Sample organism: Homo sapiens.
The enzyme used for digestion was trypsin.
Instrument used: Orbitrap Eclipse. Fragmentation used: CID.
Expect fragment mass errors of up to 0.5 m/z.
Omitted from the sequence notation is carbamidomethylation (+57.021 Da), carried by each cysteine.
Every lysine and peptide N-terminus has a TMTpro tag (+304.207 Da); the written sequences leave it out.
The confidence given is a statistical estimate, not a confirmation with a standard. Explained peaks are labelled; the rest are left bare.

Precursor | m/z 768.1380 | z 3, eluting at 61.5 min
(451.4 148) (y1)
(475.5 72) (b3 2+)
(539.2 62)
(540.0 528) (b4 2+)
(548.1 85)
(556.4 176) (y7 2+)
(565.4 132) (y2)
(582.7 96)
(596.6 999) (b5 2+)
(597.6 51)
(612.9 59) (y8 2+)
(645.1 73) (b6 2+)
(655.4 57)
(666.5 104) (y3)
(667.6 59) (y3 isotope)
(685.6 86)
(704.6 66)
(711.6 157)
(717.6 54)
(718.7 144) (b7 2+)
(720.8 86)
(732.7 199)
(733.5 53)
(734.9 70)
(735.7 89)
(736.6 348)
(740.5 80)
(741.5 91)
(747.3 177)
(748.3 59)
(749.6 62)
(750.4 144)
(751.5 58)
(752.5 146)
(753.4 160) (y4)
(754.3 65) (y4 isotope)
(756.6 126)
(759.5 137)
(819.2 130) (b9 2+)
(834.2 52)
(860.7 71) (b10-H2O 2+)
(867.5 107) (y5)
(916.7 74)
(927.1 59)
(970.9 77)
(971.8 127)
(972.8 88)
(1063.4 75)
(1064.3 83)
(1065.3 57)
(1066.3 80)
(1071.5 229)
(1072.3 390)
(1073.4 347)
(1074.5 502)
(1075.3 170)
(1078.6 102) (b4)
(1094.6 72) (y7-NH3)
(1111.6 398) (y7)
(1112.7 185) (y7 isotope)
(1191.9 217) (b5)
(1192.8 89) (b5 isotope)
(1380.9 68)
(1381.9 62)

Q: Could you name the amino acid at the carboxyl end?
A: Lysine [K].

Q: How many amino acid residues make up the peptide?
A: Residue count: 12.

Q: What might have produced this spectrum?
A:
- KIVEIPFNSTNK - 0.99

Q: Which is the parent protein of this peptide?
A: Sodium/potassium-transporting ATPase subunit alpha-1 (ATP1A1, P05023), residues 476 to 487.